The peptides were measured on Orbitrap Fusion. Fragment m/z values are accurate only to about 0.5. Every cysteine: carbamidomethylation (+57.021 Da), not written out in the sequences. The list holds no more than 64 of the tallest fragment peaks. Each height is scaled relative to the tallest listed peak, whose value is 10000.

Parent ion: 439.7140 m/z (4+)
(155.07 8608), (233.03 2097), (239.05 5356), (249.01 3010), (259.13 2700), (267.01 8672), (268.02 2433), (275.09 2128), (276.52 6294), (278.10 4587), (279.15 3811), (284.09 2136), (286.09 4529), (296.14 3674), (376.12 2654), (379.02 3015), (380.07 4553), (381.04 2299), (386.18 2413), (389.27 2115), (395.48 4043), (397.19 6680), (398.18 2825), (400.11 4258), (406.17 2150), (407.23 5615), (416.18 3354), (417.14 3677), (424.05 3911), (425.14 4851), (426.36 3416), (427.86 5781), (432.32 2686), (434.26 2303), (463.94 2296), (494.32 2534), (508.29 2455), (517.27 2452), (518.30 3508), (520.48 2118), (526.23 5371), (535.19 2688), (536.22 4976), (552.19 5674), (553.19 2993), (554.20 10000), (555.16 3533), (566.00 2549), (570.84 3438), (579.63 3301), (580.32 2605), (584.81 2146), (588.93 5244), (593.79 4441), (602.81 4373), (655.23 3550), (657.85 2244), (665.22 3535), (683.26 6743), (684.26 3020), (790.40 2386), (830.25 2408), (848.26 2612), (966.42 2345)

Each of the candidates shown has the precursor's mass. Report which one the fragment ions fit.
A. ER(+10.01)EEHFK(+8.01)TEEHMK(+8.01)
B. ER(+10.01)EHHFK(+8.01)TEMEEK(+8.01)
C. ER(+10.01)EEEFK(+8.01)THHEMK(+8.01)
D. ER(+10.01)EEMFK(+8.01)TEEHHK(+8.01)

Select C (ER(+10.01)EEEFK(+8.01)THHEMK(+8.01)). The b and y ions that match come to 9 for A, 5 for B, 16 for C and 9 for D.

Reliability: 99%
Fragment ions:
* 554.20 = b4
* 155.07 = y1
* 683.26 = b5
* 397.19 = a3
* 552.19 = y4
* 536.22 = b4-H2O
* 425.14 = b3
* 278.10 = b2-H2O or b4^2
* 286.09 = y2
* 602.81 = b9^2
* 296.14 = b2
* 665.22 = b5-H2O
* 555.16 = b4 13C
* 416.18 = b6^2
* 684.26 = b5 13C
* 535.19 = y4-NH3
* 830.25 = b6
* 790.40 = y6
* 966.42 = b7
* 463.94 = y7^2